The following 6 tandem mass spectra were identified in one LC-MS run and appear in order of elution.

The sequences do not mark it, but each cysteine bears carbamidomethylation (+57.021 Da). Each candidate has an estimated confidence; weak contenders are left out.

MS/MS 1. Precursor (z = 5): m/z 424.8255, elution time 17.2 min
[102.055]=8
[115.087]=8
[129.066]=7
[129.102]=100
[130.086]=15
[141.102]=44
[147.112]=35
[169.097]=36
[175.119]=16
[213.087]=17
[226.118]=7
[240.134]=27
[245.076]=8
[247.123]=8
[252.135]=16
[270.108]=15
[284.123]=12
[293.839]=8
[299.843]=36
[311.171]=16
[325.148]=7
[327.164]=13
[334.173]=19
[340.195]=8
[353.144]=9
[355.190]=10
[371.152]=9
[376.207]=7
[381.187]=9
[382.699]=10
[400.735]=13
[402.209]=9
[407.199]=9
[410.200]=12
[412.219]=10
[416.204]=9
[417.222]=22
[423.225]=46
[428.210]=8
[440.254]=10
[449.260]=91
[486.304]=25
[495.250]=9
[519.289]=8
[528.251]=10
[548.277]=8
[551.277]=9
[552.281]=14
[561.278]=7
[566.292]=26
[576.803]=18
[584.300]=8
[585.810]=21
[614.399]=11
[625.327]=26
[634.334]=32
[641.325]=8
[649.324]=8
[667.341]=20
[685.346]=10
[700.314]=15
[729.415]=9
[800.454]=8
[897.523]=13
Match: EKPGTATPAPN(+0.98)GTPADKPNKK
P(correct): 0.90
Molecular formula: C91H150N26O32 | Theoretical neutral mass: 2119.0909 Da | Share of listed intensity explained: 71% | Measured neutral mass: 2119.091 Da | Order not shown by the fragments: E1-G4, T5-A6, P8-A9, N11-T13, P18-K20
Annotated peaks: y1 (147.112) | y4 (486.304) | y5 (614.399) | y6 (729.415) | y7 (800.454) | y7(2+) (400.735) | y8 (897.523) | y8(2+) (449.260) | y8(3+) (299.843) | y11(2+) (585.810) | y12(2+) (634.334) | y12(3+) (423.225) | b4 (412.219) | b6 (584.300) | b7 (685.346) | y1-18 (129.102) | y1-17 (130.086) | y8-18(2+) (440.254) | y10-18(2+) (519.289) | y11-18(2+) (576.803) | y12-18(2+) (625.327) | b2-18 (240.134) | b3-18(2+) (169.097) | b5-18 (495.250) | b6-18 (566.292) | b7-18 (667.341) | b7-18(2+) (334.173) | b8-18(2+) (382.699) | a1 (102.055) | internal-PN(+0.98) (213.087) | internal-PN(+0.98)G (270.108) | internal-APN(+0.98) (284.123) | internal-PGTA (327.164) | internal-KPN (340.195) | internal-PN(+0.98)GT (371.152) | internal-PGTAT (428.210)

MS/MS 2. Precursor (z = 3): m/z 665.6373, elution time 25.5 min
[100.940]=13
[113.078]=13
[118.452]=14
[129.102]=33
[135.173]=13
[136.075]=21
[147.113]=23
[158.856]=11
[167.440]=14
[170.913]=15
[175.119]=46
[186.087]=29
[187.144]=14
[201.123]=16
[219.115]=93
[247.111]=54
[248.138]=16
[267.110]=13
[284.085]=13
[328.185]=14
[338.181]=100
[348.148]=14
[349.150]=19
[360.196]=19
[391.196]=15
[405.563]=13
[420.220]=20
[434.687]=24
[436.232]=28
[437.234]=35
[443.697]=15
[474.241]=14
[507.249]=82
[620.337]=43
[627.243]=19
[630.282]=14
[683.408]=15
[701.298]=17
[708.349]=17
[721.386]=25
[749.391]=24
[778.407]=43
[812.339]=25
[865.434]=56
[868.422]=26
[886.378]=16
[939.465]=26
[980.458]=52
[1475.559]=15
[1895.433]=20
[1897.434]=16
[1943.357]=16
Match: QFSHGSGQGQDSGTLSSGTR at M+1
P(correct): 0.99
Molecular formula: C79H124N28O33 | Theoretical neutral mass: 1992.8886 Da | Share of listed intensity explained: 37% | Measured neutral mass: 1993.890 Da (M+1 peak) | Order not shown by the fragments: Q1-G7, Q8-G9, S17-T19
Annotated peaks: y1 (175.119) | y4 (420.220) | y5 (507.249) | y6 (620.337) | y7 (721.386) | y8 (778.407) | y9 (865.434) | y10 (980.458) | b7 (701.298) | b9 (886.378) | b9(2+) (443.697) | b6-17 (627.243) | b8-17 (812.339) | b9-18(2+) (434.687) | a2 (248.138)

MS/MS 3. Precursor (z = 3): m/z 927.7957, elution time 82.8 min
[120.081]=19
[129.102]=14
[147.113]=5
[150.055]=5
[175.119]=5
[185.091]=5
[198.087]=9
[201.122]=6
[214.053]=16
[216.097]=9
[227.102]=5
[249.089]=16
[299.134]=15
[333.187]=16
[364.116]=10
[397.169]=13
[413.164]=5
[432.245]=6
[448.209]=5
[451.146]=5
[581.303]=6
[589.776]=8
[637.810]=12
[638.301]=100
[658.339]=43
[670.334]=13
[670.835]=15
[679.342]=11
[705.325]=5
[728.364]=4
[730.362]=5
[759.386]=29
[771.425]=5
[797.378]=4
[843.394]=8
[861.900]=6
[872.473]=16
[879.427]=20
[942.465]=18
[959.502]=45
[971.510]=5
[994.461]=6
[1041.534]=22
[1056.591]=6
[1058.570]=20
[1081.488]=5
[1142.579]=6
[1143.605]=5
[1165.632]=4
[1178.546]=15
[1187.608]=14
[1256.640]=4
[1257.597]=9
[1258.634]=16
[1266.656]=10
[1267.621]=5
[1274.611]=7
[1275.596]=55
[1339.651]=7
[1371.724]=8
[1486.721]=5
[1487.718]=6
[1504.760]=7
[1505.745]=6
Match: TM(+15.99)DSTSLSAEKLELAEVSLTPEGEVK at M+1
P(correct): 0.99
Molecular formula: C117H198N28O47S | Theoretical neutral mass: 2779.3685 Da | Share of listed intensity explained: 41% | From protein: Proteasome subunit alpha type (AXG93_3163s1050, A0A176VQG1) | Measured neutral mass: 2780.365 Da (M+1 peak) | Order not shown by the fragments: T1-M2, T5-S8, A9-E13, P21-E22, G23-V25
Annotated peaks: y1 (147.113) | y4 (432.245) | y6 (658.339) | y7 (759.386) | y8 (872.473) | y9 (959.502) | y10 (1058.570) | y11 (1187.608) | y12 (1258.634) | y13 (1371.724) | y18(2+) (971.510) | y22(2+) (1165.632) | y24(2+) (1266.656) | b2 (249.089) | b3 (364.116) | b4 (451.146) | b13(2+) (705.325) | b15(2+) (797.378) | b16(2+) (861.900) | y1-18 (129.102) | y9-17 (942.465) | y10-17 (1041.534) | b2-64 (185.091) | internal-PEGE (413.164)

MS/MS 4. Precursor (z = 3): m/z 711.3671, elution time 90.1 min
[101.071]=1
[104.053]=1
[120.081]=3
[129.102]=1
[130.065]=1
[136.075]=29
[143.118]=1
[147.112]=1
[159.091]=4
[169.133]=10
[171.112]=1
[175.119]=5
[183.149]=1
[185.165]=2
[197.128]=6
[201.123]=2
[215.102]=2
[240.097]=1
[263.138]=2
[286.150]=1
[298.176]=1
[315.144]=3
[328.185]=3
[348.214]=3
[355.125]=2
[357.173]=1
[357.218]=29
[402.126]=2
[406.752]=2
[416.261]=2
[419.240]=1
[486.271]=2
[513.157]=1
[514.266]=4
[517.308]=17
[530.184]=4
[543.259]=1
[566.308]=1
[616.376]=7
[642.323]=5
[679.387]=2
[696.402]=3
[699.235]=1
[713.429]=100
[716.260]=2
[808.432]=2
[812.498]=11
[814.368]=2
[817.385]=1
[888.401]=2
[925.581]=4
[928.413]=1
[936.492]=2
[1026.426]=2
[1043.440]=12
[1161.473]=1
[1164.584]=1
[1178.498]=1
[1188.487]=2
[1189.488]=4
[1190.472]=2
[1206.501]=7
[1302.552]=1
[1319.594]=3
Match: VDIWQGDNDYLVPVTLQR at M+1
P(correct): 0.99
Molecular formula: C96H147N25O30 | Theoretical neutral mass: 2130.0746 Da | Share of listed intensity explained: 86% | Measured neutral mass: 2131.079 Da (M+1 peak) | Order not shown by the fragments: V1-D2, G6-D7, L16-Q17
Annotated peaks: y1 (175.119) | y3 (416.261) | y4 (517.308) | y5 (616.376) | y6 (713.429) | y6(2+) (357.218) | y7 (812.498) | y7(2+) (406.752) | y8 (925.581) | b2 (215.102) | b3 (328.185) | b4 (514.266) | b5 (642.323) | b7 (814.368) | b8 (928.413) | b9 (1043.440) | b10 (1206.501) | b11 (1319.594) | y2-17 (286.150) | y6-17 (696.402) | y6-18(2+) (348.214) | b10-18 (1188.487) | b11-17 (1302.552) | a4 (486.271) | internal-VP-28 (169.133) | internal-VP (197.128) | internal-VT (201.123) | internal-PVT (298.176) | internal-WQ (315.144) | internal-GDND (402.126) | internal-DIWQ (543.259) | Q immonium (101.071) | Y immonium (136.075) | W immonium (159.091) | b10-18 iso1 (1189.488)

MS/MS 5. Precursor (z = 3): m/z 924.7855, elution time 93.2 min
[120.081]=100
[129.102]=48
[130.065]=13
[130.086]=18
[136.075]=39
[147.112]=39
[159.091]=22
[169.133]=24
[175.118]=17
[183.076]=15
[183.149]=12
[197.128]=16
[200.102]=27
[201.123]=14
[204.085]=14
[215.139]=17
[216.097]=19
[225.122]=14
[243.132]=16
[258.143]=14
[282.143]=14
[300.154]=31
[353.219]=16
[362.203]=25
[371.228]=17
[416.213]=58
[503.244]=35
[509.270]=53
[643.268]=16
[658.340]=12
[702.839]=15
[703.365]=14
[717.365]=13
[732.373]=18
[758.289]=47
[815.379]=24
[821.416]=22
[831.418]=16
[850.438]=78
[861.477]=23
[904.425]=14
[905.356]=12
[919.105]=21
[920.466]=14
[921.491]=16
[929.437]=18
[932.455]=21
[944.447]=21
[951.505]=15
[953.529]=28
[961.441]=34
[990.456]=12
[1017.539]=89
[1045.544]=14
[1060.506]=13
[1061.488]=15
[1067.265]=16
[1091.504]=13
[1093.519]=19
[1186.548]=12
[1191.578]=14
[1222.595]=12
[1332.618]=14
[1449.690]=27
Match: KQADLFFPPDFADDFPVAM(+15.99)QISQK at M+1
P(correct): 0.90
Molecular formula: C128H187N29O38S | Theoretical neutral mass: 2770.3313 Da | Share of listed intensity explained: 42% | From protein: Clathrin heavy chain (AXG93_2402s1260, A0A176VTJ1) | Measured neutral mass: 2771.335 Da (M+1 peak) | Order not shown by the fragments: K1-A3, D4-F6, P8-F15, P16-V17, A18-I21, S22-Q23
Annotated peaks: y1 (147.112) | y3 (362.203) | y7 (821.416) | y9 (1017.539) | y9(2+) (509.270) | y17(2+) (961.441) | y21(2+) (1222.595) | y21(3+) (815.379) | b6 (703.365) | b7 (850.438) | y1-18 (129.102) | y1-17 (130.086) | y2-17 (258.143) | y6-18 (732.373) | y16-17(2+) (904.425) | b2-18(2+) (120.081) | internal-ADL (300.154) | internal-PPDFAD (643.268)

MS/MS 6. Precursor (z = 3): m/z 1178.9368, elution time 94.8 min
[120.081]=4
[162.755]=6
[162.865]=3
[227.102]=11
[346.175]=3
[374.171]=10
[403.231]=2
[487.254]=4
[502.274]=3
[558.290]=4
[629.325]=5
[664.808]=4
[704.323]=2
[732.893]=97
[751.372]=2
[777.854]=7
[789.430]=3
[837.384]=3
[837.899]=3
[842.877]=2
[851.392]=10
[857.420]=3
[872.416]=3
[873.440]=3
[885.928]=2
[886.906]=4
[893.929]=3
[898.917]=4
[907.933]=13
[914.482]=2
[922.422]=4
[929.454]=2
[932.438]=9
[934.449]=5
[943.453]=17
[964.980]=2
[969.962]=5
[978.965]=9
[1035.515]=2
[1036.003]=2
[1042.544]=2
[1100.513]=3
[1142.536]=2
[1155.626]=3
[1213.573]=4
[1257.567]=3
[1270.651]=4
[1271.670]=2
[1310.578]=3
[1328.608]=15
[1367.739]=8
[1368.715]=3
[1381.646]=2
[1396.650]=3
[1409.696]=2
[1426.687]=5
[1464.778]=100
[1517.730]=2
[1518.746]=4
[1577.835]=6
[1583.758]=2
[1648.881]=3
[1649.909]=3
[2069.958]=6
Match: ATSHPPPPAEDIDPEFLAALPPDIQAEVLAQQR at M+1
P(correct): 0.90
Molecular formula: C158H245N41O51 | Theoretical neutral mass: 3532.7838 Da | Share of listed intensity explained: 79% | Measured neutral mass: 3533.789 Da (M+1 peak) | Order not shown by the fragments: A1-D11, P14-E15, Q25-L29, A30-R33
Annotated peaks: y4 (502.274) | y9 (1042.544) | y10 (1155.626) | y11 (1270.651) | y12 (1367.739) | y13 (1464.778) | y13(2+) (732.893) | y14 (1577.835) | y14(2+) (789.430) | y15 (1648.881) | b11 (1100.513) | b12 (1213.573) | b13 (1328.608) | b13(2+) (664.808) | b15(2+) (777.854) | b16(2+) (851.392) | b17(2+) (907.933) | b18(2+) (943.453) | b19(2+) (978.965) | b20(2+) (1035.515) | b13-18 (1310.578) | b14-18(2+) (704.323) | b17-18(2+) (898.917) | b18-18(2+) (934.449) | b19-18(2+) (969.962) | internal-PE (227.102) | internal-PEF (374.171) | internal-FLAA (403.231) | internal-PEFL (487.254) | internal-PEFLA (558.290) | internal-PEFLAA (629.325) | F immonium (120.081)

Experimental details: The material is from Marchantia polymorpha. Conditions of this sample: run type: fraction series; material: thallus with rhizoids; pooled conditions: Tak-1, Tak-2, Mpfer-1, Mpmri-1; extract: strong cation exchange fractionation; fraction: SCX fraction 7. The sample was digested using trypsin. Acquired on Q Exactive Plus with HCD.